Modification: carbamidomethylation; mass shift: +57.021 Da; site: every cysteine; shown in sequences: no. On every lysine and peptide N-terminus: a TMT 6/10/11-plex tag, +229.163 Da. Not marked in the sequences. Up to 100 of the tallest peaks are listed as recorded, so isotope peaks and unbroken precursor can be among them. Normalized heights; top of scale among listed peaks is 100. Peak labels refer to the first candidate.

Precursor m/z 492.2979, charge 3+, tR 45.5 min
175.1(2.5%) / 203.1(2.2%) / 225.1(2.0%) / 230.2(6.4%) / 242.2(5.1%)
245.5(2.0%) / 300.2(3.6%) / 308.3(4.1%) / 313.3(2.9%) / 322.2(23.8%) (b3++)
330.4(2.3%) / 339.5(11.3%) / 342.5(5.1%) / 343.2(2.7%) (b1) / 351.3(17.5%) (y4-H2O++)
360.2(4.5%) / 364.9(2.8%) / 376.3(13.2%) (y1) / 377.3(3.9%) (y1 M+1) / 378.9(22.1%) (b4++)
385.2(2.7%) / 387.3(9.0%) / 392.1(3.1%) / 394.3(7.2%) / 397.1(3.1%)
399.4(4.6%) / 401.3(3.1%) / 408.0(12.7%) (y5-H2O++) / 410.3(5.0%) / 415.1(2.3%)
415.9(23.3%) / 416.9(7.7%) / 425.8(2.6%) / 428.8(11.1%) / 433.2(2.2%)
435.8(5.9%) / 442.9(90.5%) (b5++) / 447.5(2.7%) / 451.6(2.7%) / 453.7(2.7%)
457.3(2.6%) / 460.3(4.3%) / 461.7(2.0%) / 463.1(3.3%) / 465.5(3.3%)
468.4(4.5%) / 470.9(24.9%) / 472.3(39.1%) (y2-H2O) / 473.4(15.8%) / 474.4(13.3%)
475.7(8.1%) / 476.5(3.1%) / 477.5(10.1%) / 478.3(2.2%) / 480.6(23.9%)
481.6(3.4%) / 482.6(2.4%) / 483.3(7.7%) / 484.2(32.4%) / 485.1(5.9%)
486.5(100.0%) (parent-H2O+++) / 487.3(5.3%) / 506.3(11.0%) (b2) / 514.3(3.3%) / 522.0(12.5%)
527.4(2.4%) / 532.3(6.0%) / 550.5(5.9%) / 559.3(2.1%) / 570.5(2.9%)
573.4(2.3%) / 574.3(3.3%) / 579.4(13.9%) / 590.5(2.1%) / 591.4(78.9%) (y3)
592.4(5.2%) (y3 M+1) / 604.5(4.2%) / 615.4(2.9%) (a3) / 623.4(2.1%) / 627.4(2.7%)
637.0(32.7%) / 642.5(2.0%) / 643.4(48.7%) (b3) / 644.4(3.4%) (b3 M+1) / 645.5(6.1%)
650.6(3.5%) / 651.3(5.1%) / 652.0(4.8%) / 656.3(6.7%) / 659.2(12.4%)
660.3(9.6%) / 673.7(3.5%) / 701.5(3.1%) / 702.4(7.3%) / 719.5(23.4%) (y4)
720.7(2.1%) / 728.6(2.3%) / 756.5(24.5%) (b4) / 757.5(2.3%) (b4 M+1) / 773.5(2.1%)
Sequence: LYHLQTNK, confident
Modified residues: only the fixed ones
Bond coverage: 6 of 7
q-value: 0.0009
Source protein: Polypeptide N-acetylgalactosaminyltransferase 11 (GALNT11, Q8NCW6)
Protein's organism: Homo sapiens
Neutral mass: 1473.872 Da
Stretches of unproven order: T6-N7

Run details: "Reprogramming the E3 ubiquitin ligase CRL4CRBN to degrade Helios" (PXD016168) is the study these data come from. Sample species: Homo sapiens. Conditions of this sample: run type: fraction series; strain: Jurkat; material: cells; health: T-cell acute lymphoblastic leukemia cell line; time: 4 hours; tmt channels: vehicle (DMSO) x3, ALV1 1 µM, ALV2 1 µM; fraction: 17. Cleavage enzyme: trypsin. These are CID spectra acquired on Orbitrap Fusion Lumos. The fragment scans are low resolution (about ±0.5 m/z).